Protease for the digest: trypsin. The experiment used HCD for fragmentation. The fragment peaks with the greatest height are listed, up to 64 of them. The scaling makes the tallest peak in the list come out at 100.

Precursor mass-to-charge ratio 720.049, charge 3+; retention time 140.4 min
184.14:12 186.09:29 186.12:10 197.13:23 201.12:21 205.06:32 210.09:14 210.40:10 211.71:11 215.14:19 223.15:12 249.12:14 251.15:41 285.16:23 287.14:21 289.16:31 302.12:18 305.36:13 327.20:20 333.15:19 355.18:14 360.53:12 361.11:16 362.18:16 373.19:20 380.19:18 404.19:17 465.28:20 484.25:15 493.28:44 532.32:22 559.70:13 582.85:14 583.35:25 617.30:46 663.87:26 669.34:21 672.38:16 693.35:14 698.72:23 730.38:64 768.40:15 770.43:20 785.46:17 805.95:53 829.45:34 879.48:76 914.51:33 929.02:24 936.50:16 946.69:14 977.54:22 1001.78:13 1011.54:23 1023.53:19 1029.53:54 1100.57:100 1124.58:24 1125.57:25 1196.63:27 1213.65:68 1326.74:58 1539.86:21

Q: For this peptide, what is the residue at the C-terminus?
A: K = lysine.

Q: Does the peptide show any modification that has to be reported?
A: Yes. Reportable: oxidation on M1.

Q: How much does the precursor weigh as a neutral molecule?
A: First m/z − 1.00728, then × 3: 2157.125 Da.

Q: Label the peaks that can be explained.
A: 672.38 [y(6)], 785.46 [y(7)], 914.51 [y(8)], 1029.53 [y(9)], 1100.57 [y(10)], 1213.65 [y(11)], 1326.74 [y(12)], 663.87 [y(12)++], 1539.86 [y(14)], 770.43 [y(14)++], 805.95 [y(15)++], 879.48 [y(16)++], 929.02 [y(17)++], 977.54 [y(18)++], 205.06 [b(2)], 302.12 [b(3)], 201.12 [y(2)-NH3], 1196.63 [y(11)-NH3], 484.25 [b(5)-CH4SO], 669.34 [b(7)-CH4SO], 768.40 [b(8)-CH4SO], 698.72 [prec-CH4SO+++], 186.09 [int AN], 197.13 [int PV], 285.16 [int ANV], 327.20 [int NVI], 333.15 [int FAN]

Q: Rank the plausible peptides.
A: M[Oxidation]GPVFANVILADEINRSPAK (confidence 99%)
Probable co-eluting peptide: FLM[Oxidation]ETEYITGQVINVDGGR, 3+, precursor 720.02. Ions: 289.16 [y(3)], 617.30 [y(6)], 730.38 [y(7)], 829.45 [y(8)]